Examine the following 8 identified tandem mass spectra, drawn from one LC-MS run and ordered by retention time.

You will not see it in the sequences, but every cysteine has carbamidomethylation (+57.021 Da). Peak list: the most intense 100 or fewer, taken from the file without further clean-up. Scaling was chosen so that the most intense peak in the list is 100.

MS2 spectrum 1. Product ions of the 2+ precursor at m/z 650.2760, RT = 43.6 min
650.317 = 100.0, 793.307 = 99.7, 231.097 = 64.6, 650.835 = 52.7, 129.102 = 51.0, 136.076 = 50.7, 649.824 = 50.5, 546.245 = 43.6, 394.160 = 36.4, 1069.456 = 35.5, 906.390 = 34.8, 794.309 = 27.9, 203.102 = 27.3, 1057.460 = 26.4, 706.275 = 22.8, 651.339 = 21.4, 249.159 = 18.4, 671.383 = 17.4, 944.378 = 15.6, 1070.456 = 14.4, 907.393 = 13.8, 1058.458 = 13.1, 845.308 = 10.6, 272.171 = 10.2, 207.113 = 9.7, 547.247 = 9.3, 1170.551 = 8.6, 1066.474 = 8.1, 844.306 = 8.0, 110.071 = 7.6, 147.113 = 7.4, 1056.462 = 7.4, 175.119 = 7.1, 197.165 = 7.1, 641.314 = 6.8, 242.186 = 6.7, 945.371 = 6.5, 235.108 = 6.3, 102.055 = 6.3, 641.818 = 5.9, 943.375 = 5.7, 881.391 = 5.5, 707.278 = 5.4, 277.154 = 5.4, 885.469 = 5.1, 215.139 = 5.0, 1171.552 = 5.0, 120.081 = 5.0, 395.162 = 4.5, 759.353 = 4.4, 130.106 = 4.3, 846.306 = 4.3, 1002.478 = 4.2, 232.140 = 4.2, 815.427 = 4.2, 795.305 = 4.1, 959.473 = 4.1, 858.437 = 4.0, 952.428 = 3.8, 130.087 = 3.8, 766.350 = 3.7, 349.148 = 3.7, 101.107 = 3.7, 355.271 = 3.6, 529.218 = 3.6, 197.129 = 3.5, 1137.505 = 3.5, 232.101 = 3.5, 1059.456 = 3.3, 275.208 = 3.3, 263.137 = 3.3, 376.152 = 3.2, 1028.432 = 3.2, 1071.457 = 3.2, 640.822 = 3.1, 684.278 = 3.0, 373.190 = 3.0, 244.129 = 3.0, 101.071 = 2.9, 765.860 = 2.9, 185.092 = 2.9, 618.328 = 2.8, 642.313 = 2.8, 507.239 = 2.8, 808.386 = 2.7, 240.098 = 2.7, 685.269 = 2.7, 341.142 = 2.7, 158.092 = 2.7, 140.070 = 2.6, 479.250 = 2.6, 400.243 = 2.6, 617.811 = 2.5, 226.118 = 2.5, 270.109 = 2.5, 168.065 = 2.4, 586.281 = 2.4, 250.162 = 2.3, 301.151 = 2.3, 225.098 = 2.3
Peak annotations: 175.12 is y1; 232.14 is y2; 546.25 is y5; 706.28 is y6; 793.31 is y7; 906.39 is y8; 1069.46 is y9; 231.10 is b2; 394.16 is b3; 507.24 is b4; 158.09 is y1-NH3; 529.22 is y5-NH3; 376.15 is b3-H2O; 203.10 is a2; 479.25 is a4; 249.16 is internal YI-CO; 277.15 is internal YI; 102.06 is immonium E; 136.08 is immonium Y; 232.10 is b2 13C; 250.16 is internal YI-CO 13C; 395.16 is b3 13C; 547.25 is y5 13C; 707.28 is y6 13C; 794.31 is y7 13C; 907.39 is y8 13C; 1070.46 is y9 13C; 1071.46 is y9 13C2
Shortlist:
1. TEYISCPGCGR (99%)
Explained intensity: 47%
Cleavages seen: 7 of 10
Neutral mass: 1298.537 Da
Order taken from the database: T1-E2, P7-C9
Likely also present: KIIVCEYCGR (2+), giving 242.19 is b2; 355.27 is b3; 684.28 is y5; 844.31 is y6; 943.38 is y7; 1056.46 is y8

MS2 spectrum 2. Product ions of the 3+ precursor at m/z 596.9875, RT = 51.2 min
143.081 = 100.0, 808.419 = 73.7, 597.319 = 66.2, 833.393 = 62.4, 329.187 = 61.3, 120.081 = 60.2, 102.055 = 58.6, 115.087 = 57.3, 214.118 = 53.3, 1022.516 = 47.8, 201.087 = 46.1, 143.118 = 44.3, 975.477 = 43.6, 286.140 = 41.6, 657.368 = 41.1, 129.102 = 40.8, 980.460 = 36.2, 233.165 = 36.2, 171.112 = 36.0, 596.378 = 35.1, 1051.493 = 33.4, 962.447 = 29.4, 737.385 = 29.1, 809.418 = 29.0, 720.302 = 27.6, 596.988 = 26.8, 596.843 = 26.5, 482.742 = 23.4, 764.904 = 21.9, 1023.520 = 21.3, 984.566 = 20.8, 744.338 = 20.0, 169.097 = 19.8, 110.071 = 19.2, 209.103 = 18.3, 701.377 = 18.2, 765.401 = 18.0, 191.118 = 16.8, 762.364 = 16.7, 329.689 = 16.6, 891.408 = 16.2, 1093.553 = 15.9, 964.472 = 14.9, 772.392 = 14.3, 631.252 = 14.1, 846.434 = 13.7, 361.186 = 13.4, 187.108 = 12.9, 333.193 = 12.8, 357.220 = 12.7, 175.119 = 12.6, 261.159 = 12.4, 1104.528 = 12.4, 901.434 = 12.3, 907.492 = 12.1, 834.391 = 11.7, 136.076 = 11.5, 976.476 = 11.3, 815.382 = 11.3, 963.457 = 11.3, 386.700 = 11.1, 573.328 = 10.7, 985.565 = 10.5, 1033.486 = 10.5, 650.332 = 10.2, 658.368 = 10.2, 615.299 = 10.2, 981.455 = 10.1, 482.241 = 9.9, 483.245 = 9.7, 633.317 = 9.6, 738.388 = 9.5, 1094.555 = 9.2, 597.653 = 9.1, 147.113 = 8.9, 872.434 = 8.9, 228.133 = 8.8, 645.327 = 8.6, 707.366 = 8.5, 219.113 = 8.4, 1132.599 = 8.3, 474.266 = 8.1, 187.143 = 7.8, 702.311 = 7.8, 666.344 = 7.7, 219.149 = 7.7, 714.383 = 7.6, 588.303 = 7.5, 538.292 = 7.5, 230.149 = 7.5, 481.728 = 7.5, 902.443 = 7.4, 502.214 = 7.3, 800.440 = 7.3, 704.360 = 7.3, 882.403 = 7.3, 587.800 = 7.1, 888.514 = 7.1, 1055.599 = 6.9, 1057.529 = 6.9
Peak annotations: 175.12 is y1; 657.37 is y5; 329.19 is y5 2+; 772.39 is y6; 386.70 is y6 2+; 901.43 is y7; 1057.53 is y9; 650.33 is y11 2+; 714.38 is y12 2+; 764.90 is y13 2+; 261.16 is b2; 888.51 is b8; 1132.60 is b10; 233.17 is a2; 596.99 is precursor 3+; 102.06 is immonium E; 120.08 is immonium F; 329.69 is y5 2+ 13C; 658.37 is y5 13C; 765.40 is y13 2+ 13C; 902.44 is y7 13C
Shortlist:
1. FLTKLEGVEDPEQKR (99%)
Explained intensity: 22%
Cleavages seen: 8 of 14
Neutral mass: 1787.941 Da
Order taken from the database: F1-L2, L5-E6, G7-V8, P11-K14
Likely also present: VADVAAQYVEK (2+), giving 147.11 is y1; 171.11 is b2; 286.14 is b3; 666.34 is y5; 737.39 is y6; 808.42 is y7; 907.49 is y8; 1022.52 is y9; 1093.55 is y10

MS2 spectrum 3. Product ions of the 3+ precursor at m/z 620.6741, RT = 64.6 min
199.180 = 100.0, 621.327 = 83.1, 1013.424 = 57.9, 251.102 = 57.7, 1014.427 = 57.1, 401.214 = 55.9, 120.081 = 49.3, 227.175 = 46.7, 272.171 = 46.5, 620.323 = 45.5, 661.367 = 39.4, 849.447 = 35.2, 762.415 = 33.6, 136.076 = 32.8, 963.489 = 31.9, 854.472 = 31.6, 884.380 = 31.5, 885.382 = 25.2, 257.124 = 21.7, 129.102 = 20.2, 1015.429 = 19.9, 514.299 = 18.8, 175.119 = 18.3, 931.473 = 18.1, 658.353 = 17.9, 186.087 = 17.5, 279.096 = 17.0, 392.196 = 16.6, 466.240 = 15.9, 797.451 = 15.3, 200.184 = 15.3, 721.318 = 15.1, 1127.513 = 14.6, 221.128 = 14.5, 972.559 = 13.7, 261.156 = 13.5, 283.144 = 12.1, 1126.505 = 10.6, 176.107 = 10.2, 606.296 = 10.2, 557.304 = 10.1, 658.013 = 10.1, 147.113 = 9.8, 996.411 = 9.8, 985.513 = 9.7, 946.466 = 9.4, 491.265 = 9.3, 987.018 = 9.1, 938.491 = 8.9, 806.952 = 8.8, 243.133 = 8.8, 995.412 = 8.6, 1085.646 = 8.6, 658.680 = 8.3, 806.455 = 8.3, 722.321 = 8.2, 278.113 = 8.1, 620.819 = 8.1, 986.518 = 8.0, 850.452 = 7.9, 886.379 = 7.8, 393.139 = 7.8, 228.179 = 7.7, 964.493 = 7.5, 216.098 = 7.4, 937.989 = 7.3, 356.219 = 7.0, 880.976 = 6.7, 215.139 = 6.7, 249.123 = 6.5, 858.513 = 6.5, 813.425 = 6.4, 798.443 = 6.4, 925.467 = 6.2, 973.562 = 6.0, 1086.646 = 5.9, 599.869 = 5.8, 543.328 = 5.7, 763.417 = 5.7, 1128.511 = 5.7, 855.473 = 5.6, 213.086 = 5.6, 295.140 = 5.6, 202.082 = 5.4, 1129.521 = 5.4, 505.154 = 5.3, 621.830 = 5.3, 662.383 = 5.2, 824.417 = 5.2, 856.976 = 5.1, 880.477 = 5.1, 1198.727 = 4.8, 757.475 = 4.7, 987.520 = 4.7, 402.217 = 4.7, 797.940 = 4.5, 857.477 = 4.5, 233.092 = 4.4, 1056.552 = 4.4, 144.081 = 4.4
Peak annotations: 175.12 is y1; 757.48 is y6; 858.51 is y7; 972.56 is y8; 1085.65 is y9; 543.33 is y9 2+; 1198.73 is y10; 599.87 is y10 2+; 806.46 is y14 2+; 856.98 is y15 2+; 249.12 is b2; 797.45 is y14-H2O 2+; 797.94 is y14-NH3 2+; 221.13 is a2; 120.08 is immonium F; 798.44 is y14-NH3 2+ 13C; 806.95 is y14 2+ 13C; 857.48 is y15 2+ 13C; 973.56 is y8 13C; 1086.65 is y9 13C
Shortlist:
1. FTNNNALLNTVNQIKR (90%)
Explained intensity: 13%
Cleavages seen: 8 of 15
Neutral mass: 1859.000 Da
Order taken from the database: N3-A6, V11-K15
Likely also present: LLEYDDVMNK (2+), giving 147.11 is y1; 227.18 is b2; 261.16 is y2; 356.22 is b3; 392.20 is y3; 491.27 is y4; 606.30 is y5; 721.32 is y6; 884.38 is y7; 1013.42 is y8; 1126.51 is y9

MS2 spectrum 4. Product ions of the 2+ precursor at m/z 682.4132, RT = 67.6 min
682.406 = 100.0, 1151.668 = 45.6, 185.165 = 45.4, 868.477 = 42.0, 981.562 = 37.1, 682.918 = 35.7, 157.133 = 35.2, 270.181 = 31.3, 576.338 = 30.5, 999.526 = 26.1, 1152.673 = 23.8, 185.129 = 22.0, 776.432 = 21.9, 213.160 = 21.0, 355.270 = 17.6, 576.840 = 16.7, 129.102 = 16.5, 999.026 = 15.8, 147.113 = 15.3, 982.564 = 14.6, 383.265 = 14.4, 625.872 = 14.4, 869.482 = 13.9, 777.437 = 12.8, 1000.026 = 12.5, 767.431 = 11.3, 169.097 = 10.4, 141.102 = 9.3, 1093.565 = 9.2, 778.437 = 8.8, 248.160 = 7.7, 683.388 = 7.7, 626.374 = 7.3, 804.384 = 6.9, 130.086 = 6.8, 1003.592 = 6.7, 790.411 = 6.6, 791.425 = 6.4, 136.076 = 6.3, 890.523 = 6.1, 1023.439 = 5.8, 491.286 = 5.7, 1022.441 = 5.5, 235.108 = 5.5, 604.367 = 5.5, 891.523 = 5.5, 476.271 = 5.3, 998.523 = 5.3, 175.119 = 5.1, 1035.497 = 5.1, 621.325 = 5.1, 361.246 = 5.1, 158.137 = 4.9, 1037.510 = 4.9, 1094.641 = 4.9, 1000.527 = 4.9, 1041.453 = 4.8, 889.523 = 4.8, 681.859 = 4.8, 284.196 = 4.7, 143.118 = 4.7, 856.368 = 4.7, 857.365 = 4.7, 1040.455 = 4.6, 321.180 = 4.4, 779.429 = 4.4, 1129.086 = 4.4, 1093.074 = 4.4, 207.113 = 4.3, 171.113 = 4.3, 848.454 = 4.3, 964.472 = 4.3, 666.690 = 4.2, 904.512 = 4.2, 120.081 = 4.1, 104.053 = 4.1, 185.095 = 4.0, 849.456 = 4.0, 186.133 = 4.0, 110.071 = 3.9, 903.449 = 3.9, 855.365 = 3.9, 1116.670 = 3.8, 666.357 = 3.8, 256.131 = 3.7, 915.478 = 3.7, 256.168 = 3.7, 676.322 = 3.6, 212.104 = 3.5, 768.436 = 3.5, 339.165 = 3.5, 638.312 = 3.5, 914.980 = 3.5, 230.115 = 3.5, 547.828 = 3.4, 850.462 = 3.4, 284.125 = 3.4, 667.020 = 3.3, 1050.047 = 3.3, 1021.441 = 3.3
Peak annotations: 147.11 is y1; 248.16 is y2; 361.25 is y3; 476.27 is y4; 604.37 is y5; 767.43 is y6; 868.48 is y7; 981.56 is y8; 491.29 is y8 2+; 1094.64 is y9; 547.83 is y9 2+; 1151.67 is y10; 576.34 is y10 2+; 625.87 is y11 2+; 213.16 is b2; 270.18 is b3; 383.27 is b4; 1003.59 is b9; 1116.67 is b10; 129.10 is y1-H2O; 130.09 is y1-NH3; 185.17 is a2; 355.27 is a4; 143.12 is internal GL-CO; 171.11 is internal GL; 284.20 is internal GLI; 136.08 is immonium Y; 576.84 is y10 2+ 13C; 626.37 is y11 2+ 13C; 768.44 is y6 13C; 869.48 is y7 13C; 982.56 is y8 13C; 1152.67 is y10 13C
Shortlist:
1. LVGLITYKDITK (99%)
Explained intensity: 47%
Cleavages seen: 11 of 11
Neutral mass: 1362.812 Da
Order taken from the database: none

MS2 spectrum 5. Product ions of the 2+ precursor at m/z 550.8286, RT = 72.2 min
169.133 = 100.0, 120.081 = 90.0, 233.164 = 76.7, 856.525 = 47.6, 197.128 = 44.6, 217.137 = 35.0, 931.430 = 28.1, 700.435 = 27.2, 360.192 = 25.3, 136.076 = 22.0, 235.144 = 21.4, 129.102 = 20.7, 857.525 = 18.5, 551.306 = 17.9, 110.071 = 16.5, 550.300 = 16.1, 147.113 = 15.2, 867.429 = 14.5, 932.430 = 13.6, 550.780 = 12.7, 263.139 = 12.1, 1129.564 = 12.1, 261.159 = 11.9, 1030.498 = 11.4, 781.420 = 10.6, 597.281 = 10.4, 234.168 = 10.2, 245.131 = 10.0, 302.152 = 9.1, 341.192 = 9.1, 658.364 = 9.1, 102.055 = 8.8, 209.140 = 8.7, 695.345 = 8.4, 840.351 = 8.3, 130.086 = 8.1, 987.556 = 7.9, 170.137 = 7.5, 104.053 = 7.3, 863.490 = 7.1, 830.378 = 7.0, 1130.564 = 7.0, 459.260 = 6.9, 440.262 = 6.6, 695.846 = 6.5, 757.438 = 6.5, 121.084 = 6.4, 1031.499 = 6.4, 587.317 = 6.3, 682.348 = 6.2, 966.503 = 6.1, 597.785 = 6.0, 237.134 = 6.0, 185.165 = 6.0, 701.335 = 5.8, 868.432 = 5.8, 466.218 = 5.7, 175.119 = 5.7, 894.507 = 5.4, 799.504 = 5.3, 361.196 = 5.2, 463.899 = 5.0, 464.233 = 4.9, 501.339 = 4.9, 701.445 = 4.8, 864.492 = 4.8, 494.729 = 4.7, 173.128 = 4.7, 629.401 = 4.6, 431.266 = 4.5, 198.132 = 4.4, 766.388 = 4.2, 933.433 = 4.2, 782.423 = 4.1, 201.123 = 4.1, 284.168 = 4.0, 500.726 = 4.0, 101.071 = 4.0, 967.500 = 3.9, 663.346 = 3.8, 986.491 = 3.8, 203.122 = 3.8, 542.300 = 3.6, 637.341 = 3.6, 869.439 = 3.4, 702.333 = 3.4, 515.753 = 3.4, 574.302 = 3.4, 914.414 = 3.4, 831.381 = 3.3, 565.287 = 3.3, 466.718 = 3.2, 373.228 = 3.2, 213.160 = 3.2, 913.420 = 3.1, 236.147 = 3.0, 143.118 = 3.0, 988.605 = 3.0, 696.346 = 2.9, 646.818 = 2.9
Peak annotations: 147.11 is y1; 501.34 is y4; 629.40 is y5; 700.44 is y6; 799.50 is y7; 856.53 is y8; 987.56 is y9; 245.13 is b2; 302.15 is b3; 129.10 is y1-H2O; 130.09 is y1-NH3; 217.14 is a2; 101.07 is immonium Q; 104.05 is immonium M; 857.53 is y8 13C
Shortlist:
1. LMGVAQLQLK (99%)
Explained intensity: 20%
Cleavages seen: 7 of 9
Neutral mass: 1099.643 Da
Order taken from the database: L7-L9
Likely also present: FIPVYVTENM(ox)VGHK (3+), giving 261.16 is b2; 341.19 is y3; 440.26 is y4; 701.34 is y6; 830.38 is y7; 931.43 is y8; 1030.50 is y9

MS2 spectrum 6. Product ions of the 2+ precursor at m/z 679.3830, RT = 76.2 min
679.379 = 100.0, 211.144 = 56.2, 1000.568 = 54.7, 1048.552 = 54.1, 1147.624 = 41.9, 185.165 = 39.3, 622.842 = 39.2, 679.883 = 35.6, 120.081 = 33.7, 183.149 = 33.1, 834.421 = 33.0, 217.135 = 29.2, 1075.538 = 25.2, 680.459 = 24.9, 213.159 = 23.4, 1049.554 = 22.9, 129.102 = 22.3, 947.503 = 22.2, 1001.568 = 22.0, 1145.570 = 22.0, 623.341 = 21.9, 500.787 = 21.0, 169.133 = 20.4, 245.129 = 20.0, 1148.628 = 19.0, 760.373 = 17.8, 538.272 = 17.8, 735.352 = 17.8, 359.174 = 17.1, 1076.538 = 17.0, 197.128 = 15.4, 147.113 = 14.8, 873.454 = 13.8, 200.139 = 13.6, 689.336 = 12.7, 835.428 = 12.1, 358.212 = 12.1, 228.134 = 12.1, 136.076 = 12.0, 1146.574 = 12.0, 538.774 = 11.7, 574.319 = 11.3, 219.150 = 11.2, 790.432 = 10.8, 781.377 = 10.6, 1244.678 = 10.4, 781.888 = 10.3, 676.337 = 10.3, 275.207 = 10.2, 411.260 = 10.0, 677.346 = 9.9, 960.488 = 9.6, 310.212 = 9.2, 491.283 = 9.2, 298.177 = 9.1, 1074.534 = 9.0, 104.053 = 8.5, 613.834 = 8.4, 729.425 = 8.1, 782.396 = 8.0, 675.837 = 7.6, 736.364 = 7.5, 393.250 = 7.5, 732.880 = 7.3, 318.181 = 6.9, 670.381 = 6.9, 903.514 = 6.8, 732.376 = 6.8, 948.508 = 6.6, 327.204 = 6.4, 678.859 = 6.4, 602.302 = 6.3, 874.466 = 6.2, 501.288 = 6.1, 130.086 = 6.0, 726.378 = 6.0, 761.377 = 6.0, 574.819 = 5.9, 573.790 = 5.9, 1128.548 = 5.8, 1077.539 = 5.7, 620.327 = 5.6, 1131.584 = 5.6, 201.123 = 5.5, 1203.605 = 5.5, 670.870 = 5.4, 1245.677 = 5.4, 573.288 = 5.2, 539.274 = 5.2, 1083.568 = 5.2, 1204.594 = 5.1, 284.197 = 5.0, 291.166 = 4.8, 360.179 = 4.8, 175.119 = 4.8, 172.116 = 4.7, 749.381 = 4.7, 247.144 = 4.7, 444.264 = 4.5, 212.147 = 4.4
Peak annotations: 147.11 is y1; 291.17 is y3; 491.28 is y5; 620.33 is y6; 735.35 is y7; 834.42 is y8; 947.50 is y9; 1048.55 is y10; 1147.62 is y11; 574.32 is y11 2+; 1244.68 is y12; 622.84 is y12 2+; 211.14 is b2; 310.21 is b3; 411.26 is b4; 129.10 is y1-H2O; 130.09 is y1-NH3; 359.17 is y7-H2O 2+; 613.83 is y12-H2O 2+; 393.25 is b4-H2O; 183.15 is a2; 670.38 is precursor-H2O 2+; 670.87 is precursor-NH3 2+; 679.38 is precursor 2+; 298.18 is internal PVT; 212.15 is b2 13C; 574.82 is y11 2+ 13C; 623.34 is y12 2+ 13C; 679.88 is precursor 2+ 13C; 835.43 is y8 13C; 948.51 is y9 13C; 1049.55 is y10 13C; 1148.63 is y11 13C; 1245.68 is y12 13C
Shortlist:
1. LPVTLVDESLGSK (99%)
Explained intensity: 46%
Cleavages seen: 10 of 12
Neutral mass: 1356.751 Da
Order taken from the database: S9-L10, G11-S12

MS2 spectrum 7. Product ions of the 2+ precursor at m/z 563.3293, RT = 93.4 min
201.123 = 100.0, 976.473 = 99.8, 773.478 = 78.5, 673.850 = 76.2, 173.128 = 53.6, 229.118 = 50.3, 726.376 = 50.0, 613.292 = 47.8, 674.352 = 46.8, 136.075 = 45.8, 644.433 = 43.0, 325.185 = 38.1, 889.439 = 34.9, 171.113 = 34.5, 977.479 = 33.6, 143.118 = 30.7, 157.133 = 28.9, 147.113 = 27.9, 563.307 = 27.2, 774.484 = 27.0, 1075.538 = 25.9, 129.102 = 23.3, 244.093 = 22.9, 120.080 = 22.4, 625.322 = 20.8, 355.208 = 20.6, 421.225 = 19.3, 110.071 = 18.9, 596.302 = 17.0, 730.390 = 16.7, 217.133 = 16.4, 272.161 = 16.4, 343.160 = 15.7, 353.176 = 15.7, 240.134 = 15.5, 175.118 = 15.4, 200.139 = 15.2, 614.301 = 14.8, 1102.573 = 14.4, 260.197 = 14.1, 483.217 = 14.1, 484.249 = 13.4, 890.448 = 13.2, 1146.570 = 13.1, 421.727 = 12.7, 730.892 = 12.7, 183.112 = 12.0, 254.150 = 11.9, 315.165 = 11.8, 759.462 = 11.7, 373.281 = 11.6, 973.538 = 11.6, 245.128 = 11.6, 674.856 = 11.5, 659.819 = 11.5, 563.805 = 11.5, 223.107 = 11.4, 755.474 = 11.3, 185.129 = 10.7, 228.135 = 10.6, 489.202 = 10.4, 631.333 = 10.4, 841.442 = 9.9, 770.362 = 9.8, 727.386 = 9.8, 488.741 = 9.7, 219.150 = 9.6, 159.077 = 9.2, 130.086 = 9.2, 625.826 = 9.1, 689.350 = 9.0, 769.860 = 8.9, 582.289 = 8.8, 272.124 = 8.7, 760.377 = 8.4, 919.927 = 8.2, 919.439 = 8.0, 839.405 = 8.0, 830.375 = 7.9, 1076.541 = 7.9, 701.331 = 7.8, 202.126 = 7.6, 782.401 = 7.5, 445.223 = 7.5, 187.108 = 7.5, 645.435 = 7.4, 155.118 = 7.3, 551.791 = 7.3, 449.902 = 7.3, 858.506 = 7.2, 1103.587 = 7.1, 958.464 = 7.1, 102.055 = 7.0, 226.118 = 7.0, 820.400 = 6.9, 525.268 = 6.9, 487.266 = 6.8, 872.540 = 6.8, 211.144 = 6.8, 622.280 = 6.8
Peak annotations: 147.11 is y1; 260.20 is y2; 373.28 is y3; 644.43 is y6; 773.48 is y7; 872.54 is y8; 353.18 is b4; 129.10 is y1-H2O; 130.09 is y1-NH3; 755.47 is y7-H2O; 622.28 is b7-H2O; 226.12 is a3; 325.19 is a4; 102.06 is immonium E; 645.44 is y6 13C; 774.48 is y7 13C
Shortlist:
1. (pyro)-QAAVESAILLK (90%)
Explained intensity: 18%
Cleavages seen: 6 of 10
Neutral mass: 1124.644 Da
Order taken from the database: Q1-A3, S6-I8
Likely also present: IGTVGDAVSYIEEHAK (3+), giving 171.11 is b2; 272.16 is b3; 355.21 is y3; 484.25 is y4; 613.29 is y5; 726.38 is y6; 889.44 is y7; 976.47 is y8; 1075.54 is y9; 1146.57 is y10

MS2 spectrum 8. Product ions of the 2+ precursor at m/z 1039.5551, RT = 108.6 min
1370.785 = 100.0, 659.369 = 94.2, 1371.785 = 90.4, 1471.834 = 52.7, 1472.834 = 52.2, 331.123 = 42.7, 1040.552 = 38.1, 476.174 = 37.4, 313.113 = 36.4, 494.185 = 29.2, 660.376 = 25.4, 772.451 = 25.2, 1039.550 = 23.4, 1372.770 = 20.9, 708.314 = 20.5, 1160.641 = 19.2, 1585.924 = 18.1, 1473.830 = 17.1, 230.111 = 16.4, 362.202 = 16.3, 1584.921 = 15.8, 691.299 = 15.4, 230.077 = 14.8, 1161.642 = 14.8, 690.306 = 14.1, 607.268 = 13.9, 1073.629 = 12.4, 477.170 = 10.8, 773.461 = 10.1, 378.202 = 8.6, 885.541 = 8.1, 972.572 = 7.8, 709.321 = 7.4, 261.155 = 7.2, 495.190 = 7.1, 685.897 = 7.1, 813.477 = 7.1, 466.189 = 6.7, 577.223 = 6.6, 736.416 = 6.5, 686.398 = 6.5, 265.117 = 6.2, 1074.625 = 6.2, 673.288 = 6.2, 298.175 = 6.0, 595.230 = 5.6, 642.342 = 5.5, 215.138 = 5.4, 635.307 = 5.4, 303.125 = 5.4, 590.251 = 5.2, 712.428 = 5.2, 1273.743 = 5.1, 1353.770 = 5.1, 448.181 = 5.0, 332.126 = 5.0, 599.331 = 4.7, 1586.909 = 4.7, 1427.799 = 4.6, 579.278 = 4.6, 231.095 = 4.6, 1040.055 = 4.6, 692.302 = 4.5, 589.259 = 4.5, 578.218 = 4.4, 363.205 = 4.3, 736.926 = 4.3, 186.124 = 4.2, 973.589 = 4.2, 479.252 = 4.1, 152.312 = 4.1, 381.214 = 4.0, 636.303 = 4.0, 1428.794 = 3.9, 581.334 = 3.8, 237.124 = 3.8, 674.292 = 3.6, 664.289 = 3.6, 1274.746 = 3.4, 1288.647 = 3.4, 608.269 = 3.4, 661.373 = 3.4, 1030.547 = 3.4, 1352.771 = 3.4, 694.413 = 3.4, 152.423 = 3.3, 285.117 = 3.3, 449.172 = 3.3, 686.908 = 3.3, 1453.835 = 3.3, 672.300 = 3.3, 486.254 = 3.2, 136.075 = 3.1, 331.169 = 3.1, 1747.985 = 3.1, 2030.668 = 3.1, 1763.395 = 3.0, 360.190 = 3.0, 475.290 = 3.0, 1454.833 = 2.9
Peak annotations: 261.16 is y2; 362.20 is y3; 475.29 is y4; 659.37 is y6; 772.45 is y7; 885.54 is y8; 972.57 is y9; 1073.63 is y10; 1160.64 is y11; 1273.74 is y12; 1370.79 is y13; 685.90 is y13 2+; 1471.83 is y14; 736.42 is y14 2+; 1584.92 is y15; 1747.99 is y16; 230.08 is b2; 331.12 is b3; 494.19 is b4; 607.27 is b5; 708.31 is b6; 642.34 is y6-NH3; 1352.77 is y13-H2O; 1353.77 is y13-NH3; 1453.84 is y14-H2O; 313.11 is b3-H2O; 476.17 is b4-H2O; 477.17 is b4-NH3; 589.26 is b5-H2O; 590.25 is b5-NH3; 690.31 is b6-H2O; 691.30 is b6-NH3; 1288.65 is b12-H2O; 303.13 is a3; 466.19 is a4; 579.28 is a5; 1030.55 is precursor-H2O 2+; 1039.55 is precursor 2+; 215.14 is internal IT; 237.12 is internal TY-CO; 265.12 is internal TY; 298.18 is internal PLS; 360.19 is internal TYI-H2O; 378.20 is internal TYI; 479.25 is internal TYIT; 486.25 is internal PLSTS; 136.08 is immonium Y; 332.13 is b3 13C; 363.21 is y3 13C; 495.19 is b4 13C; 608.27 is b5 13C; 660.38 is y6 13C; 661.37 is y6 13C2; 686.40 is y13 2+ 13C; 692.30 is b6-NH3 13C; 709.32 is b6 13C; 773.46 is y7 13C; 1040.06 is precursor 2+ 13C; 1074.63 is y10 13C; 1161.64 is y11 13C; 1274.75 is y12 13C; 1371.79 is y13 13C; 1454.83 is y14-H2O 13C; 1472.83 is y14 13C; 1473.83 is y14 13C2; 1585.92 is y15 13C
Shortlist:
1. DNTYITPLSTSILPSITNK (99%)
Explained intensity: 83%
Cleavages seen: 15 of 18
Neutral mass: 2077.096 Da
Order taken from the database: D1-N2, P14-S15, N18-K19

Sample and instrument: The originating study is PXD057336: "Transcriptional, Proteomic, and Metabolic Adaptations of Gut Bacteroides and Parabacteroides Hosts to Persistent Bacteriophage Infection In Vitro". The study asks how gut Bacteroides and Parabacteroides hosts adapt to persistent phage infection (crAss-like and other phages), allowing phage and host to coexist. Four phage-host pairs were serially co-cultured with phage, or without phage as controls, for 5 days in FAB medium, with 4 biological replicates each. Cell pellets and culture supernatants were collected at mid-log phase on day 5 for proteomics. Enzyme used for proteolysis: trypsin. Fragmentation: HCD; instrument: Orbitrap Exploris 480.